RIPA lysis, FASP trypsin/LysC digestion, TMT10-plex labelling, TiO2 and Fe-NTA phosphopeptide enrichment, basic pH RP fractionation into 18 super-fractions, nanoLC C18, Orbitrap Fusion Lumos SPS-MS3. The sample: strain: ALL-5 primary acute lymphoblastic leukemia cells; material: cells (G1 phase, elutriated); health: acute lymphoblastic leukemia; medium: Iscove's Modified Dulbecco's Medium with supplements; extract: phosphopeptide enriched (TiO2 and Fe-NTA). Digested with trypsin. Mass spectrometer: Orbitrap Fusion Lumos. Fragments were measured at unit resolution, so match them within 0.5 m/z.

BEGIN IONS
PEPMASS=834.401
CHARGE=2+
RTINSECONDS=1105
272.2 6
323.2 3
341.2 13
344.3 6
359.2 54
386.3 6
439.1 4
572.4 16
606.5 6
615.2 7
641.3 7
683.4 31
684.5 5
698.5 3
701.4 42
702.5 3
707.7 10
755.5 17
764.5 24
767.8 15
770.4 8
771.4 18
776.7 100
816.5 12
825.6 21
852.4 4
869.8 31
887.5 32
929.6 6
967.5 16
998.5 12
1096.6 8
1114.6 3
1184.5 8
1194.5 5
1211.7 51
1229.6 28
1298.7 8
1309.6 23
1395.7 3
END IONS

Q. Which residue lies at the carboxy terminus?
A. Arginine (R)

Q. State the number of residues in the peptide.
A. It contains 12 residues.

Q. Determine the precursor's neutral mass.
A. First m/z − 1.00728, then × 2: 1666.787 Da.

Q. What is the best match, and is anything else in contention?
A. (tmt)-RGES(ph)LDNLDSPR
Match probability: 0.99

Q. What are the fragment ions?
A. 272.2 y2+ | 341.2 y3-H2O+ | 359.2 y3+ | 386.3 b1+ | 572.4 b3+ | 606.5 b9-H3PO4++ | 641.3 b4-H3PO4+ | 698.5 b11-H3PO4++ | 701.4 y6+ | 702.5 y6+ M+1 | 816.5 y7+ | 825.6 p-H2O++ | 852.4 b5+ | 929.6 y8+ | 967.5 b6+ | 998.5 y9-H3PO4+ | 1184.5 y11-H3PO4+ | 1194.5 b8+ | 1211.7 b9-H3PO4+ | 1298.7 b10-H3PO4+ | 1309.6 b9+ | 1395.7 b11-H3PO4+

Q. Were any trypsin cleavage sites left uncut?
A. The peptide has 1, after R1.

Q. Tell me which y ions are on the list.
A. y2, y3, y6, y7 and y8.